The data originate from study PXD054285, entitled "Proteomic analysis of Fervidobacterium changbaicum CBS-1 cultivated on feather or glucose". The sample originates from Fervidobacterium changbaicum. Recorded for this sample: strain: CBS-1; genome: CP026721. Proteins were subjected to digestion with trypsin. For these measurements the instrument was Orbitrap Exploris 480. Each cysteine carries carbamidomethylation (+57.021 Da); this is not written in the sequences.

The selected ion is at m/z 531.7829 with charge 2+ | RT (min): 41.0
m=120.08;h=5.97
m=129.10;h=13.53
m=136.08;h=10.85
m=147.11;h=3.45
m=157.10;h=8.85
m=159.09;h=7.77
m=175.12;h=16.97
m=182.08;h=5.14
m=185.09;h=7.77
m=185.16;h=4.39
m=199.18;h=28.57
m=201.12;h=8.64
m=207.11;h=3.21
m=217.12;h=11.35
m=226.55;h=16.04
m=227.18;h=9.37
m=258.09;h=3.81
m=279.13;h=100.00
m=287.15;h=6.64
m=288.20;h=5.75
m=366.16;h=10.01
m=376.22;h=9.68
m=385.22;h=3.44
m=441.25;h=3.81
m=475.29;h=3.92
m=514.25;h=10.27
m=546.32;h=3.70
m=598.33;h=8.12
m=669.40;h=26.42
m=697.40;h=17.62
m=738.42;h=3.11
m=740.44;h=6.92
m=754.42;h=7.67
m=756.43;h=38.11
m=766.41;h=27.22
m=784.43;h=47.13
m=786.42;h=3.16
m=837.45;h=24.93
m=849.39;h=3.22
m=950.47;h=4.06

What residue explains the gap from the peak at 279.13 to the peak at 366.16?
Measured gap 87.03 versus residue mass 87.03: a match to serine (S).

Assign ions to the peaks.
182.08 y1 | 279.13 y2 | 366.16 y3 | 385.22 b3 | 598.33 b6 | 697.40 b7 | 784.43 b8 | 441.25 b9²⁺ | 766.41 b8-H2O | 201.12 a2 | 669.40 a7 | 756.43 a8 | 129.10 internal VG-CO | 157.10 internal VG | 185.09 internal SP | 136.08 imm. Y

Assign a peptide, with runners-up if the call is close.
IDRVGGVSPY
Match probability: 99%

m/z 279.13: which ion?
m/z 279.13 is assigned as y2, that is, the last 2 residues (PY), charge 1+.

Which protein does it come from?
M42 family peptidase (CBS1_07220, A0AAE5XCM4), residues 80 to 89.

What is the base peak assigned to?
m/z 279.13 represents y2, namely the last 2 residues (PY), charge 1+.

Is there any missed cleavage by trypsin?
Missed after R3; count 1.